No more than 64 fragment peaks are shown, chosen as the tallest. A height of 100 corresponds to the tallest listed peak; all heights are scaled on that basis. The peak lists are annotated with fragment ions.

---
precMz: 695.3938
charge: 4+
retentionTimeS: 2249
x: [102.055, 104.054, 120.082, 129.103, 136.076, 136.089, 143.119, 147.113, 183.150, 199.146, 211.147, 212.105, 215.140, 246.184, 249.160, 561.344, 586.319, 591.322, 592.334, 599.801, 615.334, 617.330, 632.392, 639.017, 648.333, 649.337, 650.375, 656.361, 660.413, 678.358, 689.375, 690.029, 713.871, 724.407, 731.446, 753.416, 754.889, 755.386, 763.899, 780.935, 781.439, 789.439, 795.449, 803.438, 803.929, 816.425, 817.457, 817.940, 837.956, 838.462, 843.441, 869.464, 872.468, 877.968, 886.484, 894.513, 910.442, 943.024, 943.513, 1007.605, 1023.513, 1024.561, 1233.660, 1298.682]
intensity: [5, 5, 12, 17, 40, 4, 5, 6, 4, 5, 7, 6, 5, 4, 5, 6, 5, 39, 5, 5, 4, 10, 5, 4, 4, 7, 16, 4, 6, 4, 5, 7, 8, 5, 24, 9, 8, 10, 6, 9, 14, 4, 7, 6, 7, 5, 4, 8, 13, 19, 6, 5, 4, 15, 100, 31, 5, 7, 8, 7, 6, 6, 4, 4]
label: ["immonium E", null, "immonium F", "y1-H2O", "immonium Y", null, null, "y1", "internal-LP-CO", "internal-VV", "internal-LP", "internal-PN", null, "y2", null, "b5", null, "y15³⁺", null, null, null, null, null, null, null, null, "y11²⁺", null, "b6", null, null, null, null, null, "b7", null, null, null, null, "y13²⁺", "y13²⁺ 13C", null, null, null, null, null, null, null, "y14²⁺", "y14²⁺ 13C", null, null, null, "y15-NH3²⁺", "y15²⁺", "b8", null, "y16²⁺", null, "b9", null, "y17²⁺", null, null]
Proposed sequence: FSKVVVAYLPNNFPRFPEVVQTVK
Reliability: highly likely, 90%
Mods: none | Precursor error: +6.9 ppm | Matched intensity: 65% | Backbone bonds with an ion: 10 of 23 | Protein: Dissimilatory sulfite reductase beta subunit (SAMN02745219_00873, A0A1M6DA33) | Residues: 298-321 | Order not shown by the fragments: F1-V5, N12-F13, P14-T22

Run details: Sample organism: Desulfofundulus sp. TPOSR. Sample conditions: strain: TPOSR (DSM 110707); genome: GCF_011393055.1; material: cells; treatment: lactate (20 mM) as electron donor; time: mid-exponential phase. Protein digestion was performed with trypsin. Note that the data were acquired on Orbitrap Exploris 480 with HCD fragmentation.